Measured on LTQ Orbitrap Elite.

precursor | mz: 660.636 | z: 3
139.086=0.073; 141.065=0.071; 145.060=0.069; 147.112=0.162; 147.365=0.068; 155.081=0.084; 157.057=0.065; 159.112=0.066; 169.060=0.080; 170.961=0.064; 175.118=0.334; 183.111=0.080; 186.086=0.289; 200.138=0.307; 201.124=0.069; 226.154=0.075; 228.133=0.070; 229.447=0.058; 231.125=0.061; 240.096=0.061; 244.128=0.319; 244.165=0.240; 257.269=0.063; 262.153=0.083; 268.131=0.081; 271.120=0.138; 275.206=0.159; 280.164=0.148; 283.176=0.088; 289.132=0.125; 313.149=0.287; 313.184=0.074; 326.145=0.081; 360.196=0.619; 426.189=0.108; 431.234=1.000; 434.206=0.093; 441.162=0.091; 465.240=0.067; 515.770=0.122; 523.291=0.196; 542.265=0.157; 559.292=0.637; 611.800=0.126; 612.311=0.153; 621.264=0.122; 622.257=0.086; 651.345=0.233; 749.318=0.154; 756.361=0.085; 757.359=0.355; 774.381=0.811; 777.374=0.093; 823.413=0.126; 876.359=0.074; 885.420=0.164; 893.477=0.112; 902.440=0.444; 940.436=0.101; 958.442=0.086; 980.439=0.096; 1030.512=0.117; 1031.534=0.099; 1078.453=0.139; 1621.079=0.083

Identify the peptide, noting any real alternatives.
KDS(ph)PLQGSGQQNTQAGQR
Est. probability: 0.99
Next best: n/a

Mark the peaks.
431.23 y4 | 774.38 y7 | 559.29 y5 | 360.20 y3 | 902.44 y8 | 757.36 y7-NH3 | 175.12 y1 | 244.13 b2 | 186.09 int. QG | 313.15 b3-H3PO4 | 651.35 b6-H3PO4 | 523.29 b5-H3PO4 | 885.42 y8-NH3 | 542.27 y5-NH3 | 749.32 b6 | 1078.45 b10 | 621.26 b5 | 622.26 b5 13C | 145.06 int. GS